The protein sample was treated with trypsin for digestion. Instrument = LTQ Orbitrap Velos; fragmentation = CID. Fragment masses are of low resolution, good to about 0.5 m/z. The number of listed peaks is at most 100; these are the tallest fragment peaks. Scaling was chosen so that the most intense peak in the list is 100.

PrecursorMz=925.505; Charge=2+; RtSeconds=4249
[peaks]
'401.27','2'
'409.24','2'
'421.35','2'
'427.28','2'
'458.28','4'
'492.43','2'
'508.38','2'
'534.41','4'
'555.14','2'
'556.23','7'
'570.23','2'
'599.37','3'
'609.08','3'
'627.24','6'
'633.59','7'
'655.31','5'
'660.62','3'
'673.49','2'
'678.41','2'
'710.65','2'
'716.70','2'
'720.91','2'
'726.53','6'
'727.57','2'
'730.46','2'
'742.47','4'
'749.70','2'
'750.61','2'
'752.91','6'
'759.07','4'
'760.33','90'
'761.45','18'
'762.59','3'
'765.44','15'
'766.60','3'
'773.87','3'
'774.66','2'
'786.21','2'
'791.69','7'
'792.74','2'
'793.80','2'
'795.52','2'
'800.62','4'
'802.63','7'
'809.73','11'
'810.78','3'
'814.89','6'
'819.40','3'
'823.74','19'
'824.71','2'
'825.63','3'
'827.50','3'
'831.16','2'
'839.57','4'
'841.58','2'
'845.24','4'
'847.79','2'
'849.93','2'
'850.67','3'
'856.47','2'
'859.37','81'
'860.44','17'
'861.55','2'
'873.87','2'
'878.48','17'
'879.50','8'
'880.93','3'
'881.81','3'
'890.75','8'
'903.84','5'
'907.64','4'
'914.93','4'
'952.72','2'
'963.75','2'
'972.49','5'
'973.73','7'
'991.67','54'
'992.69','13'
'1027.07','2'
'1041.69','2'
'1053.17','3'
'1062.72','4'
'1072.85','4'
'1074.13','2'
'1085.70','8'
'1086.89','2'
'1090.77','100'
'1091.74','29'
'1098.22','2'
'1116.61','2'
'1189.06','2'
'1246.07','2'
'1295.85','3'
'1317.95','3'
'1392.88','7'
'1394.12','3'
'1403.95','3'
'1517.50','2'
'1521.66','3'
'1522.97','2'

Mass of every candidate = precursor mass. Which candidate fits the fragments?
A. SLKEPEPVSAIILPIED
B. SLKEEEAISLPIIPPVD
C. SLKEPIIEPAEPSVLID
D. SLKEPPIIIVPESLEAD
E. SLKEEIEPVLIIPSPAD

Option D: SLKEPPIIIVPESLEAD.

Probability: 99%
Annotated peaks: {"458.28": "b4", "760.33": "y7", "761.45": "y7+i", "765.44": "b7", "766.60": "b7+i", "823.74": "b15²⁺", "859.37": "y8", "878.48": "b8", "879.50": "b8+i", "972.49": "y9", "973.73": "b9-H2O", "991.67": "b9", "992.69": "b9+i", "1085.70": "y10", "1086.89": "y10+i", "1090.77": "b10", "1091.74": "b10+i", "1295.85": "y12", "1392.88": "y13", "1403.95": "b13"}